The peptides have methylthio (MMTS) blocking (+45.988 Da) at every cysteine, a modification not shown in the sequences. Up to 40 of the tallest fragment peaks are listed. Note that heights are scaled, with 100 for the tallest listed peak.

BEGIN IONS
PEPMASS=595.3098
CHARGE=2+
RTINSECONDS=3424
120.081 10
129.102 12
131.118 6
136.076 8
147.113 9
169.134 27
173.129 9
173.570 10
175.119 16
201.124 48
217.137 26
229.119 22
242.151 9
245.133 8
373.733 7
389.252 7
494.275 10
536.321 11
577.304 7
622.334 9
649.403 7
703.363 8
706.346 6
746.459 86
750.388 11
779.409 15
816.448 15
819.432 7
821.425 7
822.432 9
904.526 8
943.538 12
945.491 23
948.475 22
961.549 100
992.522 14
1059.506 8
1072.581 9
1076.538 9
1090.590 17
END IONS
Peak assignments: 147.113 [y1+ +K], 577.304 [y5+], 706.346 [y6+ +E], 819.432 [y7+ +L], 948.475 [y8+ +E], 1076.538 [y9+ +Q], 242.151 [b2+ +IQ], 129.102 [y1-H2O+], 201.124 [y2-NH3+], 1059.506 [y9-NH3+]
Candidates:
- IQELEDMLAK, likely
- LMELEDALQK, unlikely
Different peptides fit this precursor.
Measured neutral mass: 1188.605 Da
Probable co-eluting peptide: VEGGTPLFTLR (2+, m/z 595.33): 175.119 [y1+], 229.119 [b2+], 389.252 [y3+], 536.321 [y4+], 649.403 [y5+], 746.459 [y6+], 904.526 [y8+], 961.549 [y9+], 1090.590 [y10+]

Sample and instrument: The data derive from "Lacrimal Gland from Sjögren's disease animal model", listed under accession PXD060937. Derived from Mus musculus. Sample conditions: material: lacrimal gland; strain: BALB/c; health: healthy control; time: 38 weeks of age; extract: urea lysate, S-Trap tryptic digest. Protease: trypsin. Data were collected with HCD fragmentation on Orbitrap Fusion ETD.